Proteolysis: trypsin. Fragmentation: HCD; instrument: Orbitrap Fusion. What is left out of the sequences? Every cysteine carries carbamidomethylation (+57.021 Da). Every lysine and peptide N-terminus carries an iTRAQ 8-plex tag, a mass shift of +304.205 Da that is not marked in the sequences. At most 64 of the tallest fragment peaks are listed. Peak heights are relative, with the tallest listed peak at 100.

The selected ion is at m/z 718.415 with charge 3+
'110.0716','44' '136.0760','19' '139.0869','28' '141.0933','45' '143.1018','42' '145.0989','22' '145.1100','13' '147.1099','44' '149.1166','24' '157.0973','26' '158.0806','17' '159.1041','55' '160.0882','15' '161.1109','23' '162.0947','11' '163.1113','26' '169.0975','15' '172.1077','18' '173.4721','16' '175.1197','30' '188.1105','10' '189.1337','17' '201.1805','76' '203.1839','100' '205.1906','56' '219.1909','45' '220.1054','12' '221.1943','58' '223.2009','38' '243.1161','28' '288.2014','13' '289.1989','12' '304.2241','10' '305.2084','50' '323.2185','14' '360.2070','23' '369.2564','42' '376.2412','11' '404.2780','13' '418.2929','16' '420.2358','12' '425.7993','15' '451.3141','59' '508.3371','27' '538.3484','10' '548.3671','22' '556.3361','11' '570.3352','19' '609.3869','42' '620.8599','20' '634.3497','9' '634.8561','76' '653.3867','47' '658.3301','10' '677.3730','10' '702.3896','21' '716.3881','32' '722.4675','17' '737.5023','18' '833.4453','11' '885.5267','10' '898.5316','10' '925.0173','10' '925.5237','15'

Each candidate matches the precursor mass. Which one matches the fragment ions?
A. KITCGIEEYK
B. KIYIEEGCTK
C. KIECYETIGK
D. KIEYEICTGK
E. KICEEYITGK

E (KICEEYITGK).

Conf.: almost certain
Peak assignments: 136.08: Y immonium, 305.21: whole tag, 369.26: b1++, 425.80: b2++, 451.31: y1, 508.34: y2, 570.34: b4++, 609.39: y3, 634.86: b5++, 716.39: b6++, 722.47: y4, 737.50: b1, 885.53: y5